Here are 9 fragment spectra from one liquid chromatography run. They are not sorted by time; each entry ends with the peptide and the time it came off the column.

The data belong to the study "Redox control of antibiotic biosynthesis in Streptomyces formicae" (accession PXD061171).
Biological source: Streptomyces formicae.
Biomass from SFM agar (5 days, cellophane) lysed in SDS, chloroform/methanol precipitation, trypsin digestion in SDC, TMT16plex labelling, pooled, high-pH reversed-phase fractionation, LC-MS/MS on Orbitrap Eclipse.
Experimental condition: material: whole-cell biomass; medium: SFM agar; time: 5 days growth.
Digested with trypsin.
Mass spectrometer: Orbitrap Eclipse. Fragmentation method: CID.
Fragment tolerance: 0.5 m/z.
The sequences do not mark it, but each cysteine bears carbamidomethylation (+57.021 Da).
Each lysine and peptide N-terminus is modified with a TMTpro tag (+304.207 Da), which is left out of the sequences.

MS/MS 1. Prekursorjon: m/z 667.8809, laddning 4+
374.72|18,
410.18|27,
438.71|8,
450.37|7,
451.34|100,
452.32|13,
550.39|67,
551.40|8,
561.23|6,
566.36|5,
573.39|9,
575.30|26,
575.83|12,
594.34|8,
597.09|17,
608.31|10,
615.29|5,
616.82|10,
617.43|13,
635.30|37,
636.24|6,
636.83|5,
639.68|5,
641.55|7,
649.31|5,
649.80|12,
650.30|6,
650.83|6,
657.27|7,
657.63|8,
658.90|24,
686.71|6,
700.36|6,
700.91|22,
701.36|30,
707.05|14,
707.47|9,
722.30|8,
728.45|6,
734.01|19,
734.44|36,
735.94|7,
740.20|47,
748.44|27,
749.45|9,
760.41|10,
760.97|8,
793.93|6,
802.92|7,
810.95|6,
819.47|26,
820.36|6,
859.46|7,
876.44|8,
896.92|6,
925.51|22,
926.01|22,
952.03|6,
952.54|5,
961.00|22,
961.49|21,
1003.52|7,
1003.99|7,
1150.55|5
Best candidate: TNDIAGDGTTTATVLAQALVK
How sure: 99%
Ion assignments: 451.34 [y1]; 550.39 [y2]; 635.30 [b3]; 734.44 [y4]; 748.44 [b4]; 575.30 [b9++]; 819.47 [b5]; 926.01 [y16++]; 961.00 [y17++]; 700.91 [y11-H2O++]; 374.72 [b4++]; 452.32 [y1 isotope]; 760.41 [y12++]; 616.82 [b10-H2O++]; 749.45 [b4 isotope]; 573.39 [y8++]; 876.44 [b6]; 551.40 [y2 isotope]; 1003.52 [b18++]; 636.24 [b3 isotope]; 820.36 [b5 isotope]; 810.95 [y13++]
RT: 91.5 min

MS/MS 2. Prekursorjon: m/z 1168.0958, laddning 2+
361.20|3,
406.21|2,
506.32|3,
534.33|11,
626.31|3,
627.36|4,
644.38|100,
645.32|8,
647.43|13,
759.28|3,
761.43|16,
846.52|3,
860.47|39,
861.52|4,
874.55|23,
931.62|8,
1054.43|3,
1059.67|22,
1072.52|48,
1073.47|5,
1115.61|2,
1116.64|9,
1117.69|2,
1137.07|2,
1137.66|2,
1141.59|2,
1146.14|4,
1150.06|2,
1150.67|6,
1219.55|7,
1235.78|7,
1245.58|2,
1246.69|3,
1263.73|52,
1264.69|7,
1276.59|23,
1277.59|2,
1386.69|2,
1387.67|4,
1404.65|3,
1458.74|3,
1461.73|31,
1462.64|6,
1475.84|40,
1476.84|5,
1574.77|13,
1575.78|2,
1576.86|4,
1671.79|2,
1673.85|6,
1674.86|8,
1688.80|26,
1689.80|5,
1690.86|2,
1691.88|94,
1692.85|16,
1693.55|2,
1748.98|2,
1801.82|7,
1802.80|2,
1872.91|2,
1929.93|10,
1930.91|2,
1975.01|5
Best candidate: TGAINLGQGFPDTDGPESVR
How sure: 99%
Ion assignments: 644.38 [y6]; 1691.88 [b14]; 1263.73 [b10]; 1072.52 [y10]; 1475.84 [b12]; 860.47 [y8]; 1461.73 [y14]; 1688.80 [y16]; 1276.59 [y12]; 874.55 [b6]; 1059.67 [b8]; 1692.85 [b14 isotope]; 761.43 [b5]; 1574.77 [y15]; 647.43 [b4]; 534.33 [b3]; 1929.93 [y19]; 1116.64 [b9]; 931.62 [b7]; 1674.86 [b14-NH3]; 645.32 [y6 isotope]; 1264.69 [b10 isotope]; 1235.78 [a10]; 1801.82 [y17]; 1219.55 [y11]; 1673.85 [b14-H2O]; 1462.64 [y14 isotope]; 1689.80 [y16 isotope]; 1073.47 [y10 isotope]; 1476.84 [b12 isotope]; 1975.01 [b17]; 1576.86 [b13]; 1387.67 [y13-NH3]; 861.52 [y8 isotope]; 627.36 [y6-NH3]; 1246.69 [b10-NH3]; 1404.65 [y13]; 759.28 [y7]; 361.20 [y3]; 1054.43 [y10-H2O]; 626.31 [y6-H2O]; 846.52 [a6]; 506.32 [a3]; 1458.74 [b12-NH3]; 1671.79 [y16-NH3]; 1748.98 [b15]; 406.21 [b1]; 1277.59 [y12 isotope]; 1872.91 [y18]; 1802.80 [y17 isotope]; 1117.69 [b9 isotope]; 1575.78 [y15 isotope]; 1930.91 [y19 isotope]; 1386.69 [y13-H2O]
RT: 73.9 min

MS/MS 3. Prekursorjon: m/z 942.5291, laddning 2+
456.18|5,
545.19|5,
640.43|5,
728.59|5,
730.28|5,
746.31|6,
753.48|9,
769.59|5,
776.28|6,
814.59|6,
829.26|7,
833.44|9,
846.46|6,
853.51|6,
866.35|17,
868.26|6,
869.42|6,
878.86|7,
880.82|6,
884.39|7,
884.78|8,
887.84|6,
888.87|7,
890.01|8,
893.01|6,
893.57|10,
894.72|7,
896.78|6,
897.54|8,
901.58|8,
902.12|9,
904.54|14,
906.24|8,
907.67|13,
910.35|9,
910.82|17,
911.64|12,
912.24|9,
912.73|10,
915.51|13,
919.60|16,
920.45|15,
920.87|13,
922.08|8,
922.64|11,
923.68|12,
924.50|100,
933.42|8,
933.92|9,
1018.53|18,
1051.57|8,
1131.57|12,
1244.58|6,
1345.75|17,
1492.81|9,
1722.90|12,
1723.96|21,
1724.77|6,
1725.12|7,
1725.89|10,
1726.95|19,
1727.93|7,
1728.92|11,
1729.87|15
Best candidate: SFTLLNASGGSLGTVR
How sure: 99%
Ion assignments: 1018.53 [y11]; 1345.75 [y14]; 904.54 [y10]; 1131.57 [y12]; 753.48 [b4]; 833.44 [y9]; 1492.81 [y15]; 933.42 [p-H2O++]; 1051.57 [b7]; 1244.58 [y13]; 640.43 [b3]
RT: 82.4 min

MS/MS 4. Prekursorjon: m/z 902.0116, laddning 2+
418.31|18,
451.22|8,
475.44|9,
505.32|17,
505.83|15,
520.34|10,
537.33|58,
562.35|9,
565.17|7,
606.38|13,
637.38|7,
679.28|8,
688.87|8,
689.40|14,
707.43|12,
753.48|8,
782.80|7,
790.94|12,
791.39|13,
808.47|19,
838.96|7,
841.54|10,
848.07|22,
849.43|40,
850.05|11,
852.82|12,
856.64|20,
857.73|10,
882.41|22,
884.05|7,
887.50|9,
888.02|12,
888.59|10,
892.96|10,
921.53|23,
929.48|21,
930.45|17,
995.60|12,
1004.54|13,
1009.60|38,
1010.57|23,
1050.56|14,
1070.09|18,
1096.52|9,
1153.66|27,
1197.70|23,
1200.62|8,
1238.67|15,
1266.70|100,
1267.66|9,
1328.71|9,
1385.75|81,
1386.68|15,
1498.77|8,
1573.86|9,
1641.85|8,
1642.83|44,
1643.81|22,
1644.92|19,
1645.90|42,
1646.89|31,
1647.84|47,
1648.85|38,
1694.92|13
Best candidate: LGMFELTGLPPAPR
How sure: 99%
Ion assignments: 1266.70 [b9]; 1385.75 [y13]; 537.33 [y5]; 1153.66 [b8]; 1197.70 [y11]; 921.53 [y9]; 882.41 [b5]; 808.47 [y8]; 418.31 [b1]; 1386.68 [y13 isotope]; 689.40 [y7-H2O]; 1050.56 [y10]; 606.38 [b3]; 995.60 [b6]; 707.43 [y7]; 520.34 [y5-NH3]; 892.96 [p-H2O++]; 1328.71 [y12]; 1096.52 [b7]; 475.44 [b2]; 1267.66 [b9 isotope]; 753.48 [b4]
RT: 95.0 min

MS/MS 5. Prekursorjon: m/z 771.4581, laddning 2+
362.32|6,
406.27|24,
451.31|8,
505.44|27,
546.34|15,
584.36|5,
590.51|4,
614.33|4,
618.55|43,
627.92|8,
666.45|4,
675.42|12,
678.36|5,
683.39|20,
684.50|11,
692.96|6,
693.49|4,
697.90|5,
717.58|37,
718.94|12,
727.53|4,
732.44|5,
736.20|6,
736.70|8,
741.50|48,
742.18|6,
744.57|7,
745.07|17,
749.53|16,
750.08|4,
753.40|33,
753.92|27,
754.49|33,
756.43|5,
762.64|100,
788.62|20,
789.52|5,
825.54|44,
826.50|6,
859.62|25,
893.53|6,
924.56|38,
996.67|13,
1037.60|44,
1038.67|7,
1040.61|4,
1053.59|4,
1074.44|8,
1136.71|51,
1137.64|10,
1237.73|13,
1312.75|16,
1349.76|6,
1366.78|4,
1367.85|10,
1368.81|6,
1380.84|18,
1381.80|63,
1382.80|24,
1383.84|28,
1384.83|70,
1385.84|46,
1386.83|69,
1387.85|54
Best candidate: TVLVAAHGNSLR
How sure: 99%
Ion assignments: 762.64 [p-H2O++]; 1136.71 [y11]; 1037.60 [y10]; 825.54 [y8]; 618.55 [b3]; 924.56 [y9]; 717.58 [b4]; 754.49 [y7]; 505.44 [b2]; 859.62 [b6]; 406.27 [b1]; 683.39 [y6]; 788.62 [b5]; 546.34 [y5]; 1237.73 [b10-NH3]; 996.67 [b7]; 684.50 [y6 isotope]; 1367.85 [b11]; 1137.64 [y11 isotope]; 627.92 [b10++]; 1038.67 [y10 isotope]; 1349.76 [b11-H2O]; 826.50 [y8 isotope]; 1368.81 [b11 isotope]; 584.36 [b9++]; 789.52 [b5 isotope]; 590.51 [a3]; 1053.59 [b8]; 666.45 [y6-NH3]
RT: 54.0 min

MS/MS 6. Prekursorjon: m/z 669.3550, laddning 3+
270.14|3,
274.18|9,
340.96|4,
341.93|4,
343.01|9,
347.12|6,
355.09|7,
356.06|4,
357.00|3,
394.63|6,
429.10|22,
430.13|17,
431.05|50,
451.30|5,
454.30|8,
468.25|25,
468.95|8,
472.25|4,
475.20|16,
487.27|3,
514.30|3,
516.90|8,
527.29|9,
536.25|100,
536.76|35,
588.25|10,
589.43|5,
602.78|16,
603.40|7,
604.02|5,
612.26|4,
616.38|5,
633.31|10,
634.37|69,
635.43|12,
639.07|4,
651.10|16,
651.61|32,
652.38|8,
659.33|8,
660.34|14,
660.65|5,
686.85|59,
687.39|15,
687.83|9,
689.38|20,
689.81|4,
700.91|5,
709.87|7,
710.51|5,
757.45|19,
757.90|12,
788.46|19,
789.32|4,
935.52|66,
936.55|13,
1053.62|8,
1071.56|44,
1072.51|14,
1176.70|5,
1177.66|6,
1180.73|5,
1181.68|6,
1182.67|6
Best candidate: EVTPGFPDGLTIQDGR
How sure: 99%
Ion assignments: 536.25 [y10++]; 634.37 [b3]; 935.52 [b6]; 686.85 [y13++]; 1071.56 [y10]; 468.25 [b6++]; 689.38 [y6]; 757.45 [b12-H2O++]; 788.46 [b5]; 475.20 [y4]; 602.78 [b9++]; 1072.51 [y10 isotope]; 936.55 [b6 isotope]; 635.43 [b3 isotope]; 588.25 [y5]; 527.29 [y10-H2O++]; 516.90 [b7++]; 659.33 [b10++]; 709.87 [b11++]; 347.12 [y3]; 700.91 [b11-H2O++]; 616.38 [b3-H2O]; 589.43 [y5 isotope]; 789.32 [b5 isotope]
RT: 19.1 min

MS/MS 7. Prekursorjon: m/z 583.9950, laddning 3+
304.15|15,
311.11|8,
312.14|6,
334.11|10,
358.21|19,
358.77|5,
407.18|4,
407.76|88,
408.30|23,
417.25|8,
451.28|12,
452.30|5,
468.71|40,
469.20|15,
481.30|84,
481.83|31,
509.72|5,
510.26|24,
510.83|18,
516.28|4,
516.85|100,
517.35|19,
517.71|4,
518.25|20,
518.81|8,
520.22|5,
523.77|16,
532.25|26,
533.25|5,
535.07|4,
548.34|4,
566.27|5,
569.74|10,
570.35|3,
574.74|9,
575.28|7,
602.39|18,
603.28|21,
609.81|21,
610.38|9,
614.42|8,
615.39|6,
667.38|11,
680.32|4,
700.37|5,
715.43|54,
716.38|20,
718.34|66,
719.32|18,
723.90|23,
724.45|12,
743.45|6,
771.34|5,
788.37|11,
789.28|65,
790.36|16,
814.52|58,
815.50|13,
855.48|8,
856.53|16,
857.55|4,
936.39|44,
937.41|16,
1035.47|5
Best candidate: SPLLVFADADLER
How sure: 99%
Ion assignments: 516.85 [b7++]; 407.76 [b5++]; 481.30 [b6++]; 718.34 [y6]; 789.28 [y7]; 814.52 [b5]; 715.43 [b4]; 936.39 [y8]; 468.71 [y8++]; 532.25 [y4]; 723.90 [b11++]; 609.81 [b9++]; 603.28 [y5]; 518.25 [y9++]; 716.38 [b4 isotope]; 719.32 [y6 isotope]; 602.39 [b3]; 790.36 [y7 isotope]; 937.41 [y8 isotope]; 304.15 [y2]; 815.50 [b5 isotope]; 788.37 [b12++]; 667.38 [b10++]; 417.25 [y3]; 575.28 [y10++]; 533.25 [y4 isotope]; 771.34 [y7-H2O]; 1035.47 [y9]; 700.37 [y6-H2O]; 680.32 [y12++]
RT: 95.8 min

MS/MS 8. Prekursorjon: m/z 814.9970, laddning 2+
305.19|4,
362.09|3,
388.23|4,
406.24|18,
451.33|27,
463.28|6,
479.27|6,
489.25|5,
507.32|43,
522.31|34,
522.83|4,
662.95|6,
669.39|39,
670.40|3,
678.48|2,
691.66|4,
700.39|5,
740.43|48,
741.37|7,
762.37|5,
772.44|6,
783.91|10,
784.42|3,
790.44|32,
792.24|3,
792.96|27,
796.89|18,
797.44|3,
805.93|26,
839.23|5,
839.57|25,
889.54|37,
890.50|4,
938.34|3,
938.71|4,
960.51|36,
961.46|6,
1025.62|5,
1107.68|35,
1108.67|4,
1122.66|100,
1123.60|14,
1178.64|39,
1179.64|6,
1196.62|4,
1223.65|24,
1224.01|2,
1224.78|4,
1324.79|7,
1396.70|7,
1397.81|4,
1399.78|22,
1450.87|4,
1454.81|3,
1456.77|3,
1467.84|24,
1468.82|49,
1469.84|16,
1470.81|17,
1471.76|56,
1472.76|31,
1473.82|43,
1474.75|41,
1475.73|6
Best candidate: TTPSVVAFAK
How sure: 99%
Ion assignments: 1122.66 [y8]; 740.43 [y4]; 507.32 [b2]; 669.39 [y3]; 1178.64 [b9]; 889.54 [b6]; 960.51 [b7]; 1107.68 [b8]; 522.31 [y2]; 790.44 [b5]; 451.33 [y1]; 805.93 [p-H2O++]; 839.57 [y5]; 1223.65 [y9]; 406.24 [b1]; 1123.60 [y8 isotope]; 741.37 [y4 isotope]; 961.46 [b7 isotope]; 1179.64 [b9 isotope]; 772.44 [b5-H2O]; 479.27 [a2]; 489.25 [b2-H2O]; 762.37 [a5]; 1025.62 [y7]; 938.71 [y6]; 890.50 [b6 isotope]; 1108.67 [b8 isotope]; 670.40 [y3 isotope]
RT: 71.9 min

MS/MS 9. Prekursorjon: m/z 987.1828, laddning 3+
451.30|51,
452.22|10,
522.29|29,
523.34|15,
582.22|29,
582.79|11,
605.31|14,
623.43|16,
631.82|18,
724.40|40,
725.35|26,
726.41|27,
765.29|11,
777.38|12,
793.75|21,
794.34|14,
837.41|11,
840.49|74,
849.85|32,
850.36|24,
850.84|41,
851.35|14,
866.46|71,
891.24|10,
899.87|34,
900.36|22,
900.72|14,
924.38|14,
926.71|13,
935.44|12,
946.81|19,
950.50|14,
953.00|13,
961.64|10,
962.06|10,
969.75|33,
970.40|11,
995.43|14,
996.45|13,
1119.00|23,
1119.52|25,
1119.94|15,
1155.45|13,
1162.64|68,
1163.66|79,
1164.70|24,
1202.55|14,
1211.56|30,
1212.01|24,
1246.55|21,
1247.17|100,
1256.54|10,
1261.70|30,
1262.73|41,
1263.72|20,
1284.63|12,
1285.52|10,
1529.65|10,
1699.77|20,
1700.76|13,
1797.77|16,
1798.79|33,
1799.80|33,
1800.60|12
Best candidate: TGQWFACEDEGIVPDLITTAK
How sure: 99%
Ion assignments: 1162.64 [y8]; 451.30 [y1]; 724.40 [y4]; 899.87 [b13++]; 849.85 [b12++]; 1261.70 [y9]; 522.29 [y2]; 1119.00 [b17++]; 793.75 [b11++]; 1797.77 [b13]; 623.43 [y3]; 995.43 [b6]; 924.38 [b5]; 605.31 [y3-H2O]; 950.50 [y6]; 1155.45 [b7]; 777.38 [b4]; 1284.63 [b8]; 765.29 [b10++]; 837.41 [y5]; 1285.52 [b8 isotope]; 452.22 [y1 isotope]; 1256.54 [a8]
RT: 96.4 min